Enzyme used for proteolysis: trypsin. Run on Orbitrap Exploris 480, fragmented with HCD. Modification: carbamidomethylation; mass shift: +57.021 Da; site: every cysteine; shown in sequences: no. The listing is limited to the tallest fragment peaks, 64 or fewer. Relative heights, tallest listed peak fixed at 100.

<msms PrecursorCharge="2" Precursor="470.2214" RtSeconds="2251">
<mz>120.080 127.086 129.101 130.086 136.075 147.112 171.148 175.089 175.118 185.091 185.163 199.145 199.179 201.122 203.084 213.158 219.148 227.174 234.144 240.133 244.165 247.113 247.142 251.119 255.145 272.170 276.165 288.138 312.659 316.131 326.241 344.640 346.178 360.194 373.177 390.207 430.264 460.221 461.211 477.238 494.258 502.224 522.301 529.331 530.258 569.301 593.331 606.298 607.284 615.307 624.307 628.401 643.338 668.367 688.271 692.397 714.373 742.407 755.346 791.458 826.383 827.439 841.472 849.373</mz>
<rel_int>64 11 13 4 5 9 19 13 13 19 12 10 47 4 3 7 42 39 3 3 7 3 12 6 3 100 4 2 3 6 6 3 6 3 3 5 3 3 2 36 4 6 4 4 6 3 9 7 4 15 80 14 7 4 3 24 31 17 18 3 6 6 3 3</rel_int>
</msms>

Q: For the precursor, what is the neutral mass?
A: 938.428 Da, the result of (m/z minus 1.00728) times 2.

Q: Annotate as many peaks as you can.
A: 175.118 y1 +R; 276.165 y2 +T; 390.207 y3 +N; 477.238 y4 +S; 624.307 y5 +F; 312.659 y5^2; 755.346 y6 +M; 826.383 y7 +A; 185.091 b2 +[Acetyl]-AA; 316.131 b3 +M; 373.177 y3-17; 606.298 y5-18; 607.284 y5-17; 288.138 a3; 461.211 p-18^2; 120.080 immonium F

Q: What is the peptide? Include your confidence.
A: {"[Acetyl]-AAMFSNTR": "almost certain"}

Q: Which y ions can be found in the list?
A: y1, y2, y3, y4, y5, y6 and y7.

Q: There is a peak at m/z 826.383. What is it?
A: The ion observed at m/z 826.383 is y7. It represents the last 7 residues (AMFSNTR), charge 1+.